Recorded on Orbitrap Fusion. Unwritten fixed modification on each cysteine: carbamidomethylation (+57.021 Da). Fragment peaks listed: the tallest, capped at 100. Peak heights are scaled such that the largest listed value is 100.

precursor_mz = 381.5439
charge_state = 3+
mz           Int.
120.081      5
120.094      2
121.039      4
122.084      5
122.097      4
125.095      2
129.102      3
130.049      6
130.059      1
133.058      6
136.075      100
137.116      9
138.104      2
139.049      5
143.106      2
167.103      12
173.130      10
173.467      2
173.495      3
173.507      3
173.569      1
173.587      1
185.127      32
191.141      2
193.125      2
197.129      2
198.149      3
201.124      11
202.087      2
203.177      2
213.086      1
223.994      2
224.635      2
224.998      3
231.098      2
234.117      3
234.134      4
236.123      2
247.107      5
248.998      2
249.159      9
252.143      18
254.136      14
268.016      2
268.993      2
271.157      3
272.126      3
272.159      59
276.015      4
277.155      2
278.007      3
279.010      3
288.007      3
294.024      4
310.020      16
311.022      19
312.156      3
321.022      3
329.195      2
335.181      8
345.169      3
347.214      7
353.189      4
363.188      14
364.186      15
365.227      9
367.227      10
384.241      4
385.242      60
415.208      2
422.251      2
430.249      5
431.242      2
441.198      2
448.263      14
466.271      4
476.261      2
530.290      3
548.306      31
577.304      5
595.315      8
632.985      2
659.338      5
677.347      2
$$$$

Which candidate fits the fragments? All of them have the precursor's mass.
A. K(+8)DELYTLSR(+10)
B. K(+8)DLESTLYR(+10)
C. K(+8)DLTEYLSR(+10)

It is C, K(+8)DLTEYLSR(+10).

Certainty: 99%
Interpreted peaks:
* 136.075 = immonium Y
* 385.242 = y3
* 272.159 = y2
* 185.127 = y1
* 548.306 = y4
* 252.143 = b2
* 364.186 = int. YLS
* 448.263 = b4-H2O
* 201.124 = int. LS
* 367.227 = y3-H2O
* 173.130 = int. LS-CO
* 365.227 = b3
* 249.159 = int. YL-CO
* 595.315 = b5
* 347.214 = b3-H2O
* 659.338 = y5-H2O
* 577.304 = b5-H2O
* 466.271 = b4
* 234.134 = b2-H2O
* 530.290 = y4-H2O
* 677.347 = y5
* 277.155 = int. YL
* 231.098 = int. TE
* 224.635 = b4-H2O^2
* 193.125 = y3^2
* 213.086 = int. TE-H2O